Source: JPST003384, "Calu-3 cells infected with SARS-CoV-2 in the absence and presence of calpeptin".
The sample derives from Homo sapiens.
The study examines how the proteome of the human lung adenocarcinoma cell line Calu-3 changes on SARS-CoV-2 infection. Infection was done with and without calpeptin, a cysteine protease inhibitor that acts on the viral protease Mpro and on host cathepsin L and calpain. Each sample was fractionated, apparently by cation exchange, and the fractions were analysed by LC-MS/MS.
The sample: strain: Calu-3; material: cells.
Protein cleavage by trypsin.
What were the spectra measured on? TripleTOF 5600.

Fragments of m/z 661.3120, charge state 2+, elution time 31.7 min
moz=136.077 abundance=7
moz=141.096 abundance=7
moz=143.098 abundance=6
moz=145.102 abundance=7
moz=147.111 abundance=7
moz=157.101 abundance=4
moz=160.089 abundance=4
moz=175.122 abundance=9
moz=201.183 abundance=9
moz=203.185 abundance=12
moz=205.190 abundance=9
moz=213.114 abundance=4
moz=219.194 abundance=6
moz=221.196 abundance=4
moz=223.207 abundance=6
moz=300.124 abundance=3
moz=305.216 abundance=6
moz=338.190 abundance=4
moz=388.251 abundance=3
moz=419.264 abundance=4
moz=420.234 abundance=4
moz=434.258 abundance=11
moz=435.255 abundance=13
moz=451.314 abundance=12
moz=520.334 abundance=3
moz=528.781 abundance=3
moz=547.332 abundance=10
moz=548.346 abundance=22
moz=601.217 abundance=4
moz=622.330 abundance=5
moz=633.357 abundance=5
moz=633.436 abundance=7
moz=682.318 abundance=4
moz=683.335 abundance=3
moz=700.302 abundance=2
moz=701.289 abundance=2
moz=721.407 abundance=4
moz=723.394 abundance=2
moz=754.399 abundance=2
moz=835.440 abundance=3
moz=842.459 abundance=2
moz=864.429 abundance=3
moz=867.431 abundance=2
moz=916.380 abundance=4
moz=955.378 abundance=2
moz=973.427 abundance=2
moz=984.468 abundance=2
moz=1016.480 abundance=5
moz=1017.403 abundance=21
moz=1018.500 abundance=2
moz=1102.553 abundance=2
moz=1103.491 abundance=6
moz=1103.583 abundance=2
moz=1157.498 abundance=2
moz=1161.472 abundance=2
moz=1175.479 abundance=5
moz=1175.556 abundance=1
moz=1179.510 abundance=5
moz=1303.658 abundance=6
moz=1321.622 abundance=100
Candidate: (itraq8)-TSEVNC(mmts)YR (confidence 0.90)
PTMs: an iTRAQ 8-plex tag on the N-terminus and methylthio (MMTS) blocking on C6
Elemental formula: C47[13C]7H88N15[15N]O18S2
Error: -1.1 ppm
Bonds covered: 5 of 7
Residues whose order the peaks leave open: S2-E3, C6-Y7
Assignments:
imm Y 136.077
y1 175.122
intact tag 305.216
y4 601.217
b3 622.330
y5 700.302
b4 721.407
b5 835.440
y7 916.380
parent 1321.622